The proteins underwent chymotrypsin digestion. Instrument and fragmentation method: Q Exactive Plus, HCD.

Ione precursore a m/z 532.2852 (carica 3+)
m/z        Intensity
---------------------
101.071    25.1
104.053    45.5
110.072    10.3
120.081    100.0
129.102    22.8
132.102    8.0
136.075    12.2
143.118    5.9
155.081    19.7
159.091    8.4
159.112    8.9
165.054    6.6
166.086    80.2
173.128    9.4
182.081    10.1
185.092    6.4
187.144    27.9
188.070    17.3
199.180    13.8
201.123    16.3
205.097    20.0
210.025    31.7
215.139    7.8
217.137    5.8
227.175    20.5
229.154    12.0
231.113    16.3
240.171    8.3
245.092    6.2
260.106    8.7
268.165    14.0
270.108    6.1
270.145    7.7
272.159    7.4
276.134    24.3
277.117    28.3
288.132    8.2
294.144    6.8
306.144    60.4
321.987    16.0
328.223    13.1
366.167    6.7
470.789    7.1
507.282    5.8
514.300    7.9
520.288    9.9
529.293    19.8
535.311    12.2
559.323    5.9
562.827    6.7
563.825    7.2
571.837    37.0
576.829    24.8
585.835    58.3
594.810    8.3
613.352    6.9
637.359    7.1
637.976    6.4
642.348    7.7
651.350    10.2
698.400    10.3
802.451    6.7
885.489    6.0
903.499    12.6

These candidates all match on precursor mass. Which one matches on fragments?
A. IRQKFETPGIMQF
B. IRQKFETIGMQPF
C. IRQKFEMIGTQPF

It's A: IRQKFETPGIMQF.

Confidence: 0.99
Fragment matches: 166.086 -> y1, 294.144 -> y2, 802.451 -> b6, 903.499 -> b7, 529.293 -> b9²⁺, 585.835 -> b10²⁺, 651.350 -> b11²⁺, 276.134 -> y2-H2O, 277.117 -> y2-NH3, 885.489 -> b7-H2O, 520.288 -> b9-H2O²⁺, 576.829 -> b10-H2O²⁺, 642.348 -> b11-H2O²⁺, 268.165 -> PGI internal, 101.071 -> imm(Q), 104.053 -> imm(M), 120.081 -> imm(F)